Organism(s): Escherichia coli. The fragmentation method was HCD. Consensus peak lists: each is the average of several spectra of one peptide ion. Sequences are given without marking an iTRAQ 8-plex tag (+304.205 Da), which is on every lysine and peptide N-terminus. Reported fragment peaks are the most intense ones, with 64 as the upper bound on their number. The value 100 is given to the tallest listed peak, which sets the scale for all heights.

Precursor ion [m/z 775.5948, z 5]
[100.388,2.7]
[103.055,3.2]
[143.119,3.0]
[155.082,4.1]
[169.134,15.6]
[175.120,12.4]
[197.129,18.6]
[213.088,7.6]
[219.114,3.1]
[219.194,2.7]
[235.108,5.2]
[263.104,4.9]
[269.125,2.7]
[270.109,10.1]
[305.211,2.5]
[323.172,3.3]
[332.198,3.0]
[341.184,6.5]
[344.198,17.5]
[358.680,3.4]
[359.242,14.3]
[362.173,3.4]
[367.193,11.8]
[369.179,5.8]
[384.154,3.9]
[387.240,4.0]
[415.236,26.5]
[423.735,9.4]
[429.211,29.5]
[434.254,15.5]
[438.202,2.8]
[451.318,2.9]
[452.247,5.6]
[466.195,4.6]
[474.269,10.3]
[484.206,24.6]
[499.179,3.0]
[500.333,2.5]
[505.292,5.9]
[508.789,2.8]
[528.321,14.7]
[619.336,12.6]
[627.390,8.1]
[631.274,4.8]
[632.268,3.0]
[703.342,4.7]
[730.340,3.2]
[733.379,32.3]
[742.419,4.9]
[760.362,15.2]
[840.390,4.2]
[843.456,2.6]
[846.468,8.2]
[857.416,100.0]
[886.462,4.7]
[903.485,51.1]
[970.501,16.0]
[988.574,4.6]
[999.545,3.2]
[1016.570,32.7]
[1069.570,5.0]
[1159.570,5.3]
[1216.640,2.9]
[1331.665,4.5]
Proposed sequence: EANNLGIPVFAIVDTNSDPDGVDFVIPGNDDAIR
Conf.: 99%
Alternatives: none close
Modifications: only the fixed ones
Calculated monoisotopic mass: 3872.9375 Da
Intensity explained: 87%
Bond coverage: 17 of 33
Species: Escherichia coli
Peak identities:
155.082	int(PG)
169.134	int(PV-CO)
175.120	y1+
197.129	int(PV)
213.088	int(DP)
219.114	int(FA)
235.108	int(DF-CO)
263.104	int(DF)
269.125	int(PGN)
270.109	int(PDG)
305.211	tag ion
332.198	int(FAI)
344.198	int(PVF)
359.242	y3+
362.173	int(VDF)
369.179	int(PDGV)
384.154	int(PGND)
415.236	int(PVFA)
429.211	y8++
434.254	b1+
474.269	y4+
484.206	int(PDGVD)
499.179	int(PGNDD)
505.292	b2+
528.321	int(PVFAI)
619.336	b3+
627.390	int(PVFAIV)
631.274	int(PDGVDF)
632.268	int(PDGVDF) 13C
703.342	y6+
733.379	b4+
760.362	y7+
840.390	y8-NH3+
846.468	b5+
857.416	y8+
886.462	b6-NH3+
903.485	b6+
970.501	y9+
988.574	a7+
999.545	b7-NH3+
1016.570	b7+
1069.570	y10+
1216.640	y11+
1331.665	y12+